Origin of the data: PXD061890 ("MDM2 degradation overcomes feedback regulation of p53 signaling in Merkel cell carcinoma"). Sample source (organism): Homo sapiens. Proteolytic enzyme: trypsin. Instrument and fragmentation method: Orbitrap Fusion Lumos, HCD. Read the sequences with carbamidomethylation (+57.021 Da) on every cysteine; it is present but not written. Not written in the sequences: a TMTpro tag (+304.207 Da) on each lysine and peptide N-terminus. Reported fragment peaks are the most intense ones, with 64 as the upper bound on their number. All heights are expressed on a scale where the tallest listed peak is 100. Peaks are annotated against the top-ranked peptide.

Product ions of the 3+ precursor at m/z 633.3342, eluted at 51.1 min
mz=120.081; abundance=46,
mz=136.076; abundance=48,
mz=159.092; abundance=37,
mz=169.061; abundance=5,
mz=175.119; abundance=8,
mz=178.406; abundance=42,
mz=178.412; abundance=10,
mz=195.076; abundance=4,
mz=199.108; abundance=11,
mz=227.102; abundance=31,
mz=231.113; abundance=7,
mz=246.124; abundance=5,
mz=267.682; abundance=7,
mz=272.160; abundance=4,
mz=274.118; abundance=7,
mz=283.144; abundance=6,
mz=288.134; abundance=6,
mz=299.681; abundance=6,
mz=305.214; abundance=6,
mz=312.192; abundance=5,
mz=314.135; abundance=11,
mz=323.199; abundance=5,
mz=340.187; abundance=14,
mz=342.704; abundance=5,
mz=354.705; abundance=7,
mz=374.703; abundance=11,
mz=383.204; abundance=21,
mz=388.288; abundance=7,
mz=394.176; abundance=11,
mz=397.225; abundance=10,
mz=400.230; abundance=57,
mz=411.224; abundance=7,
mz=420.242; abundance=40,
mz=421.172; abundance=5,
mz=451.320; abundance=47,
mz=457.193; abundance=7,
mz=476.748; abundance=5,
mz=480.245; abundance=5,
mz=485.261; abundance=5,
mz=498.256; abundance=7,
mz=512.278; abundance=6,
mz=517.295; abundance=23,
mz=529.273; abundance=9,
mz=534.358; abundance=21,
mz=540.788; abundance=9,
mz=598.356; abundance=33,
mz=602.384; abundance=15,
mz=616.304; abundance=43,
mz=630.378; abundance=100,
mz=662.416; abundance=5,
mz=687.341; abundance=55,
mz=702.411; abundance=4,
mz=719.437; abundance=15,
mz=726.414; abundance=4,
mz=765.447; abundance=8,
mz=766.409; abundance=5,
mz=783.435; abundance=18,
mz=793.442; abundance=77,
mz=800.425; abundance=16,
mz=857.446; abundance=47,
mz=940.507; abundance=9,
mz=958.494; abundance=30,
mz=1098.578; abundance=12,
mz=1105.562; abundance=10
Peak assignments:
175.119	y1 +R
400.230	y4 +PGA
529.273	y5 +E
616.304	y6 +S
687.341	y7 +A
800.425	y8 +L
857.446	y9 +G
958.494	y10 +T
1105.562	y11 +F
420.242	b1 +D
517.295	b2 +P
630.378	b3 +I
793.442	b4 +Y
940.507	b5 +F
1098.578	b7 +TG
383.204	y4-NH3
602.384	a3
765.447	a4
199.108	internal-EP-CO
227.102	internal-EP
272.160	internal-TGL
314.135	internal-SEP
120.081	imm. F
136.076	imm. Y
305.214	tag ion
Peptide call: DPIYFTGLASEPGAR 90%
Modified residues: only the fixed ones
Formula: C80[13C]7H133N19[15N]2O26
Monoisotopic mass: 1896.9906 Da
Share of listed intensity explained: 63%
Cleavages seen: 12 of 14
Taxon: Homo sapiens
Observed mass: 1896.981 Da
Order not shown by the fragments: P12-A14